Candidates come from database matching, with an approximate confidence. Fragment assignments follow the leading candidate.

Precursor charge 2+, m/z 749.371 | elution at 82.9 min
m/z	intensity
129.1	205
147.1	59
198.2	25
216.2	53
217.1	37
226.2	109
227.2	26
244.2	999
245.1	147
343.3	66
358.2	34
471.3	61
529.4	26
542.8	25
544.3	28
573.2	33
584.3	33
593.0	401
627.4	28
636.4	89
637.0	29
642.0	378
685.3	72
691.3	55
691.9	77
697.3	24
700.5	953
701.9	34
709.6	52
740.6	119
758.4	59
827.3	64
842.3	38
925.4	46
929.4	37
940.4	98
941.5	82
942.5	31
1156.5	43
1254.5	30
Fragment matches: 147.1 is y1, 244.2 is y2, 343.3 is y3, 471.3 is y5, 758.4 is y8, 925.4 is y9, 642.0 is y12++, 685.3 is y13++, 216.2 is b2, 573.2 is b5, 542.8 is b10++, 1254.5 is b12, 129.1 is y1-H2O, 226.2 is y2-H2O, 940.4 is y10-H3PO4, 544.3 is y11-H3PO4++, 584.3 is y11-H2O++, 593.0 is y12-H3PO4++, 636.4 is y13-H3PO4++, 198.2 is b2-H2O, 929.4 is b9-H3PO4, 529.4 is b11-H3PO4++, 1156.5 is b12-H3PO4, 627.4 is b13-H3PO4++, 700.5 is precursor-H3PO4++, 740.6 is precursor-H2O++
ID: KSPFLS(ph)SAEGAVPK
Confidence: more likely than not
Lower-ranked matches: KSPFLSS(ph)AEGAVPK (less likely)
Too few site-determining ions to place the modification firmly.
Observed mass: 1496.727 Da

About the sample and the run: Proteins were cut into peptides with trypsin. Dissociation method: HCD. Fragment tolerance: 0.5 m/z.